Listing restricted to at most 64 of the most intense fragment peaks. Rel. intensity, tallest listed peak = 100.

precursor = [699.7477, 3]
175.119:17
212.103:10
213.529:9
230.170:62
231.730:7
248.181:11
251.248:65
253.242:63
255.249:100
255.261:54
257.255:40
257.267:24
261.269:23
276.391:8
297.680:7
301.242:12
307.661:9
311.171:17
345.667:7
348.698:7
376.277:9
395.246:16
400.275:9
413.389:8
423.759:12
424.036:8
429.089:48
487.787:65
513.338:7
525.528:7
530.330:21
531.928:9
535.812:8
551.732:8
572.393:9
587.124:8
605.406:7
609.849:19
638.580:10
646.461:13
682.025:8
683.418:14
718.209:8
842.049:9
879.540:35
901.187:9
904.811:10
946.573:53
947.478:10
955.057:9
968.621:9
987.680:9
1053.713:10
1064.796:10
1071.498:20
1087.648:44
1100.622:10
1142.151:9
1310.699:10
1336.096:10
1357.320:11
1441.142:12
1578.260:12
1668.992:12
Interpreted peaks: 175.119 y1, 683.418 y6, 879.540 y8, 395.246 b3 2+, 423.759 b4 2+, 487.787 b5 2+, 1087.648 b6, 609.849 b7 2+, 535.812 b6-NH3 2+, 646.461 a2, 311.171 internal VPN, 230.170 tag ion
Candidates, best first:
1. (tmt)-SK(tmt)DGQIMPVPNVVVR	0.99
Modified residues: a TMT 6/10/11-plex tag on the N-terminus and a TMT 6/10/11-plex tag on K2; Molecular formula: C87[13C]8H163N23[15N]2O25S; Theoretical neutral mass: 2096.2182 Da; Mass error: +1.5 ppm; Bonds covered: 7 of 14; Taxon: Cyprinodon variegatus; Measured neutral mass: 2096.221 Da; Residues the ladder does not order: S1-D3, P8-V9, P10-V14

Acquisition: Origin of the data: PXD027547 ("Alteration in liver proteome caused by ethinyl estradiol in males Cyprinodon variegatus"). The biological material was derived from Cyprinodon variegatus. The sample: run type: fraction series; material: liver; sex: male; TMT mix: 5 ethinyl estradiol 100 ng/L pools and 5 solvent control (DMSO) pools; time: 7 days exposure. The digestion used trypsin. Measurements were performed with LTQ Orbitrap Elite as the instrument.